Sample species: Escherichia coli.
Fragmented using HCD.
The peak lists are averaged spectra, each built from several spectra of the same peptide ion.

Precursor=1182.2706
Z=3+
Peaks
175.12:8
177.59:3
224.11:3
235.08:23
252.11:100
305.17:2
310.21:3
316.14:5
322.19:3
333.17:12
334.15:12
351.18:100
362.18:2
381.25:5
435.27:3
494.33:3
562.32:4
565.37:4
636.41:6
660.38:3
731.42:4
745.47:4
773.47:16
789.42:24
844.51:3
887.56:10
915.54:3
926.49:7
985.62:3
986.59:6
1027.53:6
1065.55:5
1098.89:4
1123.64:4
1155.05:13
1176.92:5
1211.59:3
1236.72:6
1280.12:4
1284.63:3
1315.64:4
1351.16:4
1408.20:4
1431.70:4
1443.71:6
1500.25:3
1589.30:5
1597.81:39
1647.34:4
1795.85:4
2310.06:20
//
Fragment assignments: 175.12 = y1; 322.19 = y2; 435.27 = y3; 789.42 = y6; 926.49 = y7; 1027.53 = y8; 1284.63 = y10; 1431.70 = y11; 1795.85 = y15; 1155.05 = y20^2+; 1211.59 = y21^2+; 1280.12 = y22^2+; 1315.64 = y23^2+; 1351.16 = y24^2+; 1597.81 = y29^2+; 1065.55 = y29^3+; 1647.34 = y30^2+; 252.11 = b2; 351.18 = b3; 660.38 = b6; 731.42 = b7; 844.51 = b8; 915.54 = b9; 986.59 = b10; 1123.64 = b11; 562.32 = b11^2+; 1236.72 = b12; 1589.30 = y29-17^2+; 235.08 = b2-17; 333.17 = b3-18; 334.15 = b3-17; 224.11 = a2; 887.56 = a9; 310.21 = PVL internal; 381.25 = PVLA internal; 494.33 = PVLAI internal; 565.37 = PVLAIA internal
Sequences that fit:
#1 NHVPVLAIAAHIPSSEIGSGYFQETHPQELFR [0.99]
Mods: none | Theoretical neutral mass: 3543.7899 Da | Explained intensity: 85% | Order taken from the database: N1-H2, P4-L6, P13-I17, G18-Y21, Q23-E24, P27-E29